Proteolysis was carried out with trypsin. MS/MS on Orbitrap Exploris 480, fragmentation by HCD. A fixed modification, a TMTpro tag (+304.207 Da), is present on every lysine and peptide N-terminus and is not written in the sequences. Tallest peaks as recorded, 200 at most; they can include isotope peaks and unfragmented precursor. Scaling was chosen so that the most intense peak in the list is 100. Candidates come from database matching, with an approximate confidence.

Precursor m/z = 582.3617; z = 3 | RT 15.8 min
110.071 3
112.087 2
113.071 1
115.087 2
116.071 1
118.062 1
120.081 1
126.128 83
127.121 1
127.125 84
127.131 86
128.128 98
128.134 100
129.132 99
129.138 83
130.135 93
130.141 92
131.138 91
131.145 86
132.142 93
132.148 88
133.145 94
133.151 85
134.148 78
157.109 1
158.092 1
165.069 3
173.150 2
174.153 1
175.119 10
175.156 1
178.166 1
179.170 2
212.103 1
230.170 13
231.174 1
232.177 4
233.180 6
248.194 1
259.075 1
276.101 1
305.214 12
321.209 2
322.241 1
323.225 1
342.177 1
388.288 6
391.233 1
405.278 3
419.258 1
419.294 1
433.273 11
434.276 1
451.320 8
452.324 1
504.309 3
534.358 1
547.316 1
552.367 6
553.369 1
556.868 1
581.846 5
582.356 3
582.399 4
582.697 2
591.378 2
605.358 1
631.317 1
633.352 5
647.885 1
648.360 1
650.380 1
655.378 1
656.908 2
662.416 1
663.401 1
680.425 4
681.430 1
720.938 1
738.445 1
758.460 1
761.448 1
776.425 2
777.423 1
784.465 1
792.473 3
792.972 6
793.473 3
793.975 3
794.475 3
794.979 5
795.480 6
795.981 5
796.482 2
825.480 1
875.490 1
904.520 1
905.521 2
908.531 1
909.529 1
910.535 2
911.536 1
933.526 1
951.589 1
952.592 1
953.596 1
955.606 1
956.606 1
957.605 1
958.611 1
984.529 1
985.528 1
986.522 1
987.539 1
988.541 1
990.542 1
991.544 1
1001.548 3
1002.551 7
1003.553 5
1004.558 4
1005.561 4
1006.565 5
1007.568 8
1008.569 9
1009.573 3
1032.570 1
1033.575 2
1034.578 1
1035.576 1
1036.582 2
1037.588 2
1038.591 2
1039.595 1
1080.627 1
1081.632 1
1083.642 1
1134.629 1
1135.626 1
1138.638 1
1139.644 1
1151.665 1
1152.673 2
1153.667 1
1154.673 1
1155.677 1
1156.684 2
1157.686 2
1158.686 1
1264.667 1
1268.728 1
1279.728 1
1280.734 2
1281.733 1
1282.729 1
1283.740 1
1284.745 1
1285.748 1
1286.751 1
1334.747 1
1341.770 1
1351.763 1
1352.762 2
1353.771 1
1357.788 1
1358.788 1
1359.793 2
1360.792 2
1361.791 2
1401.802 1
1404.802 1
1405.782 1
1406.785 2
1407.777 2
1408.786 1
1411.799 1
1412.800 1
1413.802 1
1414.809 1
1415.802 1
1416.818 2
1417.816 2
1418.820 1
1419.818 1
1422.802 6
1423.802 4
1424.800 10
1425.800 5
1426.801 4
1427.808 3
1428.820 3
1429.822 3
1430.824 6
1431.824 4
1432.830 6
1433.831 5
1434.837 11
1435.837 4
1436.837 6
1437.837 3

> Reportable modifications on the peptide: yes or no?
No reportable modification.

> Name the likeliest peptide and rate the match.
1. QAEKQTK, probability 99%

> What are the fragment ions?
tag reporter: 128.134
tag reporter: 129.132
tag reporter: 128.128
tag reporter: 133.145
tag reporter: 132.142
tag reporter: 130.135
tag reporter: 130.141
tag reporter: 131.138
tag reporter: 132.148
tag reporter: 131.145
tag reporter: 127.131
tag reporter: 133.151
tag reporter: 127.125
tag reporter: 129.138
tag reporter: 126.128
tag reporter: 134.148
cleaved tag: 305.214
b1: 433.273
y1: 451.320
y2: 552.367
b3: 633.352
y3: 680.425
a1: 405.278
b2: 504.309
y6²⁺: 656.908
tag reporter: 127.121
a3: 605.358
b1 isotope: 434.276
y3-NH3: 663.401
y4²⁺: 556.868
y1 isotope: 452.324
y2-H2O: 534.358
y3-H2O: 662.416
b6²⁺: 647.885
y3 isotope: 681.430
y2 isotope: 553.369

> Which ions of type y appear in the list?
y1, y2, y3, y4 and y6.

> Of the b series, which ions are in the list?
b1, b2, b3 and b6.

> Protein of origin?
ATP-binding cassette sub-family F member 1 (ABCF1, Q8NE71), residues 570 to 576.